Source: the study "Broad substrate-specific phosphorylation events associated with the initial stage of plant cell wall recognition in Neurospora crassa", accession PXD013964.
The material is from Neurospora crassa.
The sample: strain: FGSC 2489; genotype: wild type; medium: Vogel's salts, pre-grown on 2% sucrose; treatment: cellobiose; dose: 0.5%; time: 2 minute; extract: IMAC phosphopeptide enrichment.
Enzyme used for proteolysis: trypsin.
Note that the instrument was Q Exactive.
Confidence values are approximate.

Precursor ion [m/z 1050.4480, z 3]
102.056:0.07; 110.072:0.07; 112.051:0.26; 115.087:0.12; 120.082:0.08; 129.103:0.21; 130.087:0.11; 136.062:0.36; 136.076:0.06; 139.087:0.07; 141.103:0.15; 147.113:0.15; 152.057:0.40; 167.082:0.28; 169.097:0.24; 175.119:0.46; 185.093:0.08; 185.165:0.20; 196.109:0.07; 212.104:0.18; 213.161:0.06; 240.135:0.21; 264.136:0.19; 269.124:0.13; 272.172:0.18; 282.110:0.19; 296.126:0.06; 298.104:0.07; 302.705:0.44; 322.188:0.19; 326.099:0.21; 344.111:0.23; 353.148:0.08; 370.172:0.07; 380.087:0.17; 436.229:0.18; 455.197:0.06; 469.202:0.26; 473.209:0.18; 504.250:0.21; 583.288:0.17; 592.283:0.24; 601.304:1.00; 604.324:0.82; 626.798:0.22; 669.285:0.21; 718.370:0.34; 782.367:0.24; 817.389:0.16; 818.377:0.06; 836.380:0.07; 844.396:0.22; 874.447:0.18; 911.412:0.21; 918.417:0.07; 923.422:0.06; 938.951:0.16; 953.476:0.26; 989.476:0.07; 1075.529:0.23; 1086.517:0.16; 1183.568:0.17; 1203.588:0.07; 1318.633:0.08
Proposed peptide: VIPAAGGDAEIEPS(ph)EAPDS(ph)PPATSEPPMEK
Confidence: strong, 90%
Other possibilities: -
PTMs: phosphorylation on S14 and phosphorylation on S19
Molecular formula: C128H203N31O55P2S
Monoisotopic mass: 3148.3237 Da
Mass error: -0.5 ppm
Intensity explained: 32%
Backbone bonds with an ion: 9 of 29
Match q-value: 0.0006
Protein match: GATA-type transcription factor sre (sre, Q1K8E7)
Taxon: Neurospora crassa
Precursor neutral mass: 3148.322 Da
Stretches of unproven order: V1-I2, P3-S19, S24-E25, P27-E29
Labelled peaks: y1 (147.113), y4 (504.250), y5 (601.304), y7 (817.389), y8 (918.417), y9 (989.476), y10 (1086.517), y11 (1183.568), y11^2 (592.283), b2 (213.161), y1-18 (129.103), y1-17 (130.087), y5-18 (583.288), y12-98^2 (626.798), a2 (185.165), internal PAA (240.135), internal PDS(ph) (380.087), internal EPPM (455.197), internal PAAGGD (469.202), E immonium (102.056)